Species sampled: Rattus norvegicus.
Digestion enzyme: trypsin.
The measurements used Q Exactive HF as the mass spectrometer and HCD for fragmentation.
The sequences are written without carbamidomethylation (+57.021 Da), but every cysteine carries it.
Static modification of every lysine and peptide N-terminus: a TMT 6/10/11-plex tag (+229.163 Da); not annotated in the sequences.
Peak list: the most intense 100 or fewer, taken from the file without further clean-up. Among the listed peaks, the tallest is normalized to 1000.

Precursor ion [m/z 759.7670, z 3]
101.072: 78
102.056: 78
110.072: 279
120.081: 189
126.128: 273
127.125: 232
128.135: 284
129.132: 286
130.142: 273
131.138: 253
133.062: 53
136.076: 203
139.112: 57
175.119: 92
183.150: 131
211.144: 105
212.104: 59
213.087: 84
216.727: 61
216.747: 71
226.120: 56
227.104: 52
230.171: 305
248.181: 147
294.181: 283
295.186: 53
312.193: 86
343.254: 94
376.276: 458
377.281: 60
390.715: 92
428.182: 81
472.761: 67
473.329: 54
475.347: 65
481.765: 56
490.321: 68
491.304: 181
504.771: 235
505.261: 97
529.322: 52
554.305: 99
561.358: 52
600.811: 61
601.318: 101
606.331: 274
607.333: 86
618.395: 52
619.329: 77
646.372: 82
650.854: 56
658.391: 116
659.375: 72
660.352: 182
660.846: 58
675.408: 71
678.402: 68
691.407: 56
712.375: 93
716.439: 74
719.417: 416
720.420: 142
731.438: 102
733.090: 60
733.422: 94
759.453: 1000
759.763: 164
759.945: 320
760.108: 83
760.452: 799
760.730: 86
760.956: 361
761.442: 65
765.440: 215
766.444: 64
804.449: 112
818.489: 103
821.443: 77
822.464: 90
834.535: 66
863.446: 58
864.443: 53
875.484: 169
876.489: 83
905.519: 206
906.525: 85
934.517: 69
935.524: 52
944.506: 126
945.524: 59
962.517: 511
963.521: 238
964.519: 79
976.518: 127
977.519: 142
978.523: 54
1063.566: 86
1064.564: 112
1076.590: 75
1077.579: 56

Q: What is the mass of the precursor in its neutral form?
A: In daltons, 2276.279, from (m/z − 1.00728) × 3.

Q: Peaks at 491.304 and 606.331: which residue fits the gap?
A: Delta = 115.027; match: aspartate (D) (residue mass 115.027).

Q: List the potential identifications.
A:
1. FLANEASPLTVSVIDDK | almost certain

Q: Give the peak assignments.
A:
102.056 → immonium E
120.081 → immonium F
126.128 → tag reporter
127.125 → tag reporter
128.135 → tag reporter
129.132 → tag reporter
130.142 → tag reporter
131.138 → tag reporter
230.171 → cleaved tag
294.181 → int(PLT-H2O)
295.186 → int(PLT-H2O) 13C
312.193 → int(PLT)
376.276 → y(1)
377.281 → y(1) 13C
490.321 → b(2)
491.304 → y(2)
561.358 → b(3)
606.331 → y(3)
607.333 → y(3) 13C
658.391 → y(10)++
675.408 → b(4)
719.417 → y(4)
720.420 → y(4) 13C
759.763 → precursor+++
804.449 → b(5)
818.489 → y(5)
875.484 → b(6)
876.489 → b(6) 13C
905.519 → y(6)
906.525 → y(6) 13C
944.506 → b(7)-H2O
962.517 → b(7)
963.521 → b(7) 13C
964.519 → b(7) 13C2